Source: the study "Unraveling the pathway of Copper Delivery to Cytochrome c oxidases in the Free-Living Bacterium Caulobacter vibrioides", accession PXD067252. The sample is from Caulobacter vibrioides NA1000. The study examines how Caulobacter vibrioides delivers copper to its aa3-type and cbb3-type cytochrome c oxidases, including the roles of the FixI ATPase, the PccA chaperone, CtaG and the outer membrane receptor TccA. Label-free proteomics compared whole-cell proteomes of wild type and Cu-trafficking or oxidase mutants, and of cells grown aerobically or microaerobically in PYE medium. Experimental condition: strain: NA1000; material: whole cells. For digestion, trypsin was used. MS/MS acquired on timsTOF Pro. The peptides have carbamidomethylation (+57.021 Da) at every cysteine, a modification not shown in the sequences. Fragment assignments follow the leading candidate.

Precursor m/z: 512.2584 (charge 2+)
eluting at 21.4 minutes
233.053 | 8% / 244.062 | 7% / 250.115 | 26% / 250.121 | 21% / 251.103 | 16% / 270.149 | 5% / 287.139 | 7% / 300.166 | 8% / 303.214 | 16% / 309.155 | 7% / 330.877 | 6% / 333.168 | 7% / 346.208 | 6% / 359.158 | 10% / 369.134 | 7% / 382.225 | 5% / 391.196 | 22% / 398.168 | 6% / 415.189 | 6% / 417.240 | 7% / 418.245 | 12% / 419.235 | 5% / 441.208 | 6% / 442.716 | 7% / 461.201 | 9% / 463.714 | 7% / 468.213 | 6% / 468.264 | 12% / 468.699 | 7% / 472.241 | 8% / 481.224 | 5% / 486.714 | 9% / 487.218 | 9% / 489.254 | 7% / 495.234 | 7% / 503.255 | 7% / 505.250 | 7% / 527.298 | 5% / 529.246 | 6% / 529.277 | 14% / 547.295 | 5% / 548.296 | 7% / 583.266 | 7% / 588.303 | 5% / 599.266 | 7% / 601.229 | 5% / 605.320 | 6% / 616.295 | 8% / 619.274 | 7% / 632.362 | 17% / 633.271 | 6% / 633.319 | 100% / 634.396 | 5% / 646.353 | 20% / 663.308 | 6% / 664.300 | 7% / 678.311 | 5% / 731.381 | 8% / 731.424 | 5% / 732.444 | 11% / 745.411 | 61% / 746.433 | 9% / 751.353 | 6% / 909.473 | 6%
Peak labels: 346.21 y3+ +AQK, 417.24 y4+ +A, 633.32 y6+ +SE, 909.47 y8+ +YL, 391.20 b3+ +NYL, 678.31 b6+ +SEA, 616.30 y6-NH3+, 461.20 b4-NH3+, 250.12 a2+, 503.26 precursor-H2O++, 359.16 int(SEAA)
Rank 1: NYLSEAAQK
P(correct): 95%
Calculated mass: 1022.5033 Da | Error: -1.0 ppm | Matched intensity: 29% | Source protein: Two-component response regulator (CCNA_01208, A0A0H3C6S3) | Protein's organism: Caulobacter vibrioides | Precursor neutral mass: 1022.502 Da